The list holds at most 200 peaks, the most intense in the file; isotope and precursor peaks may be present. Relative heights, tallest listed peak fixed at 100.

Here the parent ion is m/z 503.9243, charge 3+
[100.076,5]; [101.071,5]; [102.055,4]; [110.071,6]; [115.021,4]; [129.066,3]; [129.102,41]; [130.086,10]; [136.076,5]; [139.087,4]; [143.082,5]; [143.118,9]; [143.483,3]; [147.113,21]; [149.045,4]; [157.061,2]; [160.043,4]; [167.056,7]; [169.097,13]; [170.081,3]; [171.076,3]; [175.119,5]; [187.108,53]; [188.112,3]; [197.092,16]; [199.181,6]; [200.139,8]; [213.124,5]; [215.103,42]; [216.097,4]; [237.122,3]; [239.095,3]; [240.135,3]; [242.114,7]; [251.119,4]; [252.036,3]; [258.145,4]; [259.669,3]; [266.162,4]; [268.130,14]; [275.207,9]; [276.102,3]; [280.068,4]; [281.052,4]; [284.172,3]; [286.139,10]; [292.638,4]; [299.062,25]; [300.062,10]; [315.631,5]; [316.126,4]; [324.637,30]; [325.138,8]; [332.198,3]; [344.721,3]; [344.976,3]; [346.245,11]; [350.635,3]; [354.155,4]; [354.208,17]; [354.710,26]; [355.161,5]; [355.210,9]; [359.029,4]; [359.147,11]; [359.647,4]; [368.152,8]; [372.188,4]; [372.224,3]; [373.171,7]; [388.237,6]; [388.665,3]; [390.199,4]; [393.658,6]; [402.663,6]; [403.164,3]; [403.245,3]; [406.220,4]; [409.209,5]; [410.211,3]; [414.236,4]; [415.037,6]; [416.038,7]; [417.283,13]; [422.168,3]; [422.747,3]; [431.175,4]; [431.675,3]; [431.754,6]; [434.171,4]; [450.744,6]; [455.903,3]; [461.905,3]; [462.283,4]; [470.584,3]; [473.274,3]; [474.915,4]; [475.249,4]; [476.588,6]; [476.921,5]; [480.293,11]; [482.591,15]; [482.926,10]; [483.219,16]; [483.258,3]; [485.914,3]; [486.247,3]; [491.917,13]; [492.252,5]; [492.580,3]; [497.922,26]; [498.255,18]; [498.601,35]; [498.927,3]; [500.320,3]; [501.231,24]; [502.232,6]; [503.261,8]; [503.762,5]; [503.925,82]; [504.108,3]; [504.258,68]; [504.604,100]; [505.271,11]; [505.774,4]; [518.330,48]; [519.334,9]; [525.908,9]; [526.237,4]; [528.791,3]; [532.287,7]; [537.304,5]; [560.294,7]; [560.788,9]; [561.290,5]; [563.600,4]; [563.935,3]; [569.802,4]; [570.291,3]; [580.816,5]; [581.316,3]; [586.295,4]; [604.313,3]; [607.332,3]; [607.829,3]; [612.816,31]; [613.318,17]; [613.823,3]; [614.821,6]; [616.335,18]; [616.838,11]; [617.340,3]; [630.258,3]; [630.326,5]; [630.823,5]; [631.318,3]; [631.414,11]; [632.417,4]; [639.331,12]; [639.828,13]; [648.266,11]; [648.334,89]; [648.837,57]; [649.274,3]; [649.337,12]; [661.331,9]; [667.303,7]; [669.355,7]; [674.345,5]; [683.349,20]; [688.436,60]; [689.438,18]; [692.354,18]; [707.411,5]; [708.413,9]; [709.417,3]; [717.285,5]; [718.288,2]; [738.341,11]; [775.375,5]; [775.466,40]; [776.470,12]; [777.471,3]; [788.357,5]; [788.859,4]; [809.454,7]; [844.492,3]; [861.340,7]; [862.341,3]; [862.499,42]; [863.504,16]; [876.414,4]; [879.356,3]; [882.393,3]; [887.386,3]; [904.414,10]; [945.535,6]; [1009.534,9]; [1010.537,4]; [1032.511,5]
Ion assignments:
y1 +K: 147.113
y2 +K: 275.207
y3 +A: 346.245
y4 +A: 417.283
y5 +T: 518.330
y5^2: 259.669
y6 +I: 631.414
y7 +G: 688.436
y7^2: 344.721
y8 +S: 775.466
y8^2: 388.237
y9 +S: 862.499
y9^2: 431.754
y10 +M[Oxidation]: 1009.534
y12^2 +SQ: 612.816
y13^2 +A: 648.334
b2 +[Delta:H(2)C(2)]-ST: 215.103
b3 +A: 286.139
b4 +S: 373.171
b5 +Q: 501.231
b6 +M[Oxidation]: 648.266
b9 +SSG: 879.356
y1-H2O: 129.102
y1-NH3: 130.086
y5-H2O: 500.320
y9-H2O: 844.492
y9-H2O^2: 422.747
y10-CH4SO: 945.535
y11-H2O^2: 560.294
y11-NH3^2: 560.788
y12-CH4SO^2: 580.816
y13-CH4SO^2: 616.335
y13-H2O^2: 639.331
y13-NH3^2: 639.828
b2-H2O: 197.092
b3-H2O: 268.130
b4-H2O: 355.161
b5-H2O: 483.219
b6-H2O: 630.258
b7-H2O: 717.285
b9-H2O: 861.340
a2: 187.108
a3: 258.145
precursor-CH4SO^3: 482.591
precursor-H2O^3: 497.922
precursor^3: 503.925
int AA: 143.082
int AK: 200.139
int SQ: 216.097
int QM[Oxidation]: 276.102
int TAAK: 372.224
int ASQM[Oxidation]: 434.171
Q immonium: 101.071
a2 iso1: 188.112
precursor-CH4SO^3 iso1: 482.926
precursor-CH4SO^3 iso2: 483.258
precursor-H2O^3 iso1: 498.255
b5 iso1: 502.232
precursor^3 iso1: 504.258
y5 iso1: 519.334
y11-NH3^2 iso1: 561.290
y12-CH4SO^2 iso1: 581.316
y12^2 iso1: 613.318
y12^2 iso2: 613.823
y13-CH4SO^2 iso1: 616.838
y13-CH4SO^2 iso2: 617.340
y6 iso1: 632.417
y13^2 iso1: 648.837
b6 iso1: 649.274
y13^2 iso2: 649.337
y7 iso1: 689.438
b7-H2O iso1: 718.288
y8 iso1: 776.470
y8 iso2: 777.471
b9-H2O iso1: 862.341
y9 iso1: 863.504
y10 iso1: 1010.537
Possible identities:
1. [Delta:H(2)C(2)]-STASQM[Oxidation]SSGITAAKK (0.80)
Neutral mass: 1508.751 Da

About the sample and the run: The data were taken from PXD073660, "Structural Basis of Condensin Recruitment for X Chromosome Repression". The biological material was derived from Caenorhabditis elegans. Sample details: treatment: BS3 cross-linking; dose: 0.5 mM BS3; extract: in-gel trypsin digest of cross-linked bands. The digestion used trypsin. Instrument = Orbitrap Ascend.